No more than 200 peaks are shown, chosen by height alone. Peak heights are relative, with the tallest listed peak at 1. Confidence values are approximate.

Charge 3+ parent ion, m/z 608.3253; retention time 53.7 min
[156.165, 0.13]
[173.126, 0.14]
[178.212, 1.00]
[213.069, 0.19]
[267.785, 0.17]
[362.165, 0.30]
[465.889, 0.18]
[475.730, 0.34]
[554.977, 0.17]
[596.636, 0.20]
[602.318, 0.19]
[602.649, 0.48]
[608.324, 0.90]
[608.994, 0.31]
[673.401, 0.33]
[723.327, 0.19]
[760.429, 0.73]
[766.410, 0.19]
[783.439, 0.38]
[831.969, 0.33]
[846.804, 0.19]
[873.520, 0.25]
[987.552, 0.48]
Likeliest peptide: C(cam)PNLTHLNLSGNK(gg)IK
Match confidence: favoured
Other candidates: C(cam)PNLTHLNLSGNKIK(gg) (outside chance)
The doubt is over which residue is modified.
Neutral mass: 1821.954 Da
Peak identities (first sequence): y5 = 673.401, y6 = 760.429, y7 = 873.520, y8 = 987.552, y13(2+) = 783.439, y14(2+) = 831.969, y14(3+) = 554.977, b6 = 723.327, b6(2+) = 362.165, b8(2+) = 475.730, prec-H2O(3+) = 602.318, prec-NH3(3+) = 602.649, prec(3+) = 608.324

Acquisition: Source species: Homo sapiens. Sample conditions: strain: HEK293T; material: cells; extract: K-ε-GG ubiquitin remnant peptide enrichment. Digestion: trypsin. The instrument was Orbitrap Fusion Lumos, and the fragmentation method was HCD.